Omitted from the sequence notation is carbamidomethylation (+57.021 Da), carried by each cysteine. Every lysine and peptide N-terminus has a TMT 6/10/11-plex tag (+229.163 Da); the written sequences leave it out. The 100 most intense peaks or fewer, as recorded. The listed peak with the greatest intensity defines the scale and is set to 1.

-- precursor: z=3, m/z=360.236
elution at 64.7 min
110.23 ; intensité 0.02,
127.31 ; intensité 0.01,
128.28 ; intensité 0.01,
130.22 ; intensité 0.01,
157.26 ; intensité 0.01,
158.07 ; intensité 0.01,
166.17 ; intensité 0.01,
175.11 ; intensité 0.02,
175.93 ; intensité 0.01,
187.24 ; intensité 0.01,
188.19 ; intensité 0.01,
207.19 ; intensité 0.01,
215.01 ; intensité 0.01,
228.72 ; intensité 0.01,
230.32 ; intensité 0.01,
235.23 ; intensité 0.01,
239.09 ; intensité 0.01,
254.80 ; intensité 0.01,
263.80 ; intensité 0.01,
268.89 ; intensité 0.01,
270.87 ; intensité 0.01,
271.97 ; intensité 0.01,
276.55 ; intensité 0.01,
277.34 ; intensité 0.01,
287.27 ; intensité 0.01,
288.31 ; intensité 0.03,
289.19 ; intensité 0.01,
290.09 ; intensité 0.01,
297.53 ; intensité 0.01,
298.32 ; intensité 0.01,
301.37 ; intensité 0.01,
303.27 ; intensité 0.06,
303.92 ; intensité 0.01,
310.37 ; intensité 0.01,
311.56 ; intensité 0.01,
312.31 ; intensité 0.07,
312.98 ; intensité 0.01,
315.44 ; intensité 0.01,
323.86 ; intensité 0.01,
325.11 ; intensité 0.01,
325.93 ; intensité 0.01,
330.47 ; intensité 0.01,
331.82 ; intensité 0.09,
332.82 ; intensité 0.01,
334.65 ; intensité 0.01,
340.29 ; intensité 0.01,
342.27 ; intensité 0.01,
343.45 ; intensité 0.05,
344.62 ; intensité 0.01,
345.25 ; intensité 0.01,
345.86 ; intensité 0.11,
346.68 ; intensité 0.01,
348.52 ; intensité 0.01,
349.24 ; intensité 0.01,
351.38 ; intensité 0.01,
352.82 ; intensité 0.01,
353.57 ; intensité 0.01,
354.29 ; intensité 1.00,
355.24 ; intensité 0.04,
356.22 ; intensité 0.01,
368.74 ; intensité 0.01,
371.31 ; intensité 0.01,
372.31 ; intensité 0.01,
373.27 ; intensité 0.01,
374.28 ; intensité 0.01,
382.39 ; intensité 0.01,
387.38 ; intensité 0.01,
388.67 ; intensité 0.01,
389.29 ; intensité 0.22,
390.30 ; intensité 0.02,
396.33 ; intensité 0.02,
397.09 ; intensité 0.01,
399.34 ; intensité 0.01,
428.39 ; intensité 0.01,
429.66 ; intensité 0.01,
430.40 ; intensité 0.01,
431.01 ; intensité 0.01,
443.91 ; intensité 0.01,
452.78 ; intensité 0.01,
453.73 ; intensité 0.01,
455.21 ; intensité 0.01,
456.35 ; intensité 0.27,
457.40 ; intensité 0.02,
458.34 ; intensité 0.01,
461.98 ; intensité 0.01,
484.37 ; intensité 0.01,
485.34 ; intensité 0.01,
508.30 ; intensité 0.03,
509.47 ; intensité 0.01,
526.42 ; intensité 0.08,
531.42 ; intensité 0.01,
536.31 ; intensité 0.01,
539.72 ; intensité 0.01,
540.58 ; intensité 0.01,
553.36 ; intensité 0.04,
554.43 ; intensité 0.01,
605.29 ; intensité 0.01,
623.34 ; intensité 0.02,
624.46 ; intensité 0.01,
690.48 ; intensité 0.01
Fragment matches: y1 +R 175.11, y2 +L 288.31, y3 +T 389.29, y4 +H 526.42, y5 2+ +P 312.31, b1 +L 343.45, b2 +I 456.35, b3 +P 553.36, b4 2+ +H 345.86, b5 2+ +T 396.33, y4-H2O 508.30, y5-H2O 2+ 303.27, precursor-H2O 3+ 354.29, immonium H 110.23, y3 13C 390.30, b2 13C 457.40, y4-H2O 13C 509.47, b3 13C 554.43
Ranked matches:
* LIPHTLR (prob. 99%)
Modified residues: only the fixed ones
Chemical formula: C47[13C]4H88N13[15N]O11
Matched intensity: 79%
Cleavages seen: 6 of 6
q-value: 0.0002
From protein: 26S proteasome non-ATPase regulatory subunit 2 (PAPYR_8540, A0ABQ8UAF9)
Protein's organism: Paratrimastix pyriformis
Precursor neutral mass: 1077.686 Da
Residues whose order the peaks leave open: none

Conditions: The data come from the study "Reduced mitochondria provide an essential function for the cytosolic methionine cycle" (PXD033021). The sample was obtained from Paratrimastix pyriformis. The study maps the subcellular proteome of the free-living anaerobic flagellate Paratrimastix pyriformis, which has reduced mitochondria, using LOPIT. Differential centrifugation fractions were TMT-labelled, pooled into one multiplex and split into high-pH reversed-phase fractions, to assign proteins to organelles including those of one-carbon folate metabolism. Recorded for this sample: material: cells; tmt channels: differential centrifugation subcellular fractions (LOPIT). The protein sample was treated with trypsin for digestion. For these measurements the instrument was Orbitrap Fusion and fragmentation was done by CID. MS2 resolution: low (0.5 m/z tolerance).